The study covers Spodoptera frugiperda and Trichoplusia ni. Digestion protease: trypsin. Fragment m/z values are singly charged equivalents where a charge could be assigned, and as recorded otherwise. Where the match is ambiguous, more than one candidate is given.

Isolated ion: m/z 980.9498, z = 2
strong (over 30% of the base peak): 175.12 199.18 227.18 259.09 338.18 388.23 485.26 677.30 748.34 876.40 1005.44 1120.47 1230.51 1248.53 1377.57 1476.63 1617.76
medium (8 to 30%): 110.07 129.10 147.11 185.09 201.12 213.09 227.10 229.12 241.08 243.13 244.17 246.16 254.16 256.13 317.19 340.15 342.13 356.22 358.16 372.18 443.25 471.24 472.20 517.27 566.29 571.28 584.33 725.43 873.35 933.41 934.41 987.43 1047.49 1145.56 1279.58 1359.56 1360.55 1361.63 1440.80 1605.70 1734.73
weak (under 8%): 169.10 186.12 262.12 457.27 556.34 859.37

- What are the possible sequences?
  LLEEVEQDEQAC[+57.0215]EAAAR
Est. probability: 0.99

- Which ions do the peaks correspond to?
  * 1377.57 = y12
* 199.18 = a2
* 1120.47 = y10
* 227.18 = b2
* 1005.44 = y9
* 1248.53 = y11
* 175.12 = y1
* 259.09 = int. EE
* 748.34 = y7
* 1476.63 = y13
* 388.23 = y4
* 1230.51 = y11-H2O
* 677.30 = y6
* 485.26 = b4
* 876.40 = y8
* 372.18 = int. LEE
* 356.22 = b3
* 358.16 = int. EEV
* 243.13 = int. LE
* 317.19 = y3
* 340.15 = int. EEV-H2O
* 246.16 = y2
* 229.12 = int. EV
* 987.43 = y9-H2O
* 517.27 = y5
* 1359.56 = y12-H2O
* 241.08 = int. EE-H2O
* 471.24 = int. LEEV
* 1360.55 = y12-NH3
* 584.33 = b5
* 1734.73 = y15
* 201.12 = int. EV-CO
* 556.34 = a5
* 457.27 = a4
* 859.37 = y8-NH3

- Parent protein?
  SFRICE_000617 (SFRICE_000617, A0A2H1V105, Spodoptera frugiperda), residues 93 to 109; the same sequence is also encoded elsewhere (other genes: 3).

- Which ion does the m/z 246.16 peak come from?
  For m/z 246.16, the assignment is y2: the last 2 residues (AR), charge 1+.

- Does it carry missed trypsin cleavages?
  Count: 0.